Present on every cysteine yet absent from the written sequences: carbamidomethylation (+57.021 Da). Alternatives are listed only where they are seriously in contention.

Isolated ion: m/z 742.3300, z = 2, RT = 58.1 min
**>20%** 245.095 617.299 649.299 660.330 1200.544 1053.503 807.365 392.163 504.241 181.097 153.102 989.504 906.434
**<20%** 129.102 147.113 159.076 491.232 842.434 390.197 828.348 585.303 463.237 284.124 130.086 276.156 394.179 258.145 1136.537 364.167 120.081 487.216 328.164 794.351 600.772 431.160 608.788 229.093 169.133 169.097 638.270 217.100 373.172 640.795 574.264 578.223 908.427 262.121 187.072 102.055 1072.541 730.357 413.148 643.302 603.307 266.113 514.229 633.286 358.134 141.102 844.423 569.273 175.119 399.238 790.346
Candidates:
  DAPM[+15.9949]FVM[+15.9949]GVNNEK 0.99
PTMs: oxidation on M4 and oxidation on M7; Molecular formula: C62H98N16O22S2; Error: -1.9 ppm; Bond coverage: 11 of 12; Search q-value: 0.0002; Source protein: Glyceraldehyde-3-phosphate dehydrogenase (D9Q98_008926, A0A9D4YTN3); Protein's organism: Chlorella vulgaris; Measured neutral mass: 1482.645 Da
Fragment assignments: 147.113 y1 | 276.156 y2 | 390.197 y3 | 504.241 y4 | 603.307 y5 | 660.330 y6 | 807.365 y7 | 906.434 y8 | 1053.503 y9 | 1200.544 y10 | 600.772 y10++ | 649.299 y11++ | 187.072 b2 | 284.124 b3 | 431.160 b4 | 578.223 b5 | 129.102 y1-H2O | 130.086 y1-NH3 | 258.145 y2-H2O | 373.172 y3-NH3 | 487.216 y4-NH3 | 585.303 y5-H2O | 643.302 y6-NH3 | 790.346 y7-NH3 | 842.434 y8-CH4SO | 989.504 y9-CH4SO | 1136.537 y10-CH4SO | 617.299 y11-CH4SO++ | 266.113 b3-H2O | 413.148 b4-H2O | 514.229 b5-CH4SO | 159.076 a2 | 141.102 int AP-CO | 169.097 int AP | 217.100 int PM[+15.9949]-CO | 229.093 int NN | 245.095 int PM[+15.9949] | 328.164 int VNN | 358.134 int NNE | 392.163 int PM[+15.9949]F | 394.179 int M[+15.9949]FV | 491.232 int PM[+15.9949]FV | 638.270 int PM[+15.9949]FVM[+15.9949] | 102.055 imm E | 120.081 imm F

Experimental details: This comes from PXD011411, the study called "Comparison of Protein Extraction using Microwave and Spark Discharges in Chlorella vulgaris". The sample originates from Chlorella vulgaris. The sample: material: whole cells; treatment: spark discharge; extract: pellet; time: directly processed. Cleaved with trypsin. Fragmentation was carried out by HCD, with Q Exactive as the instrument.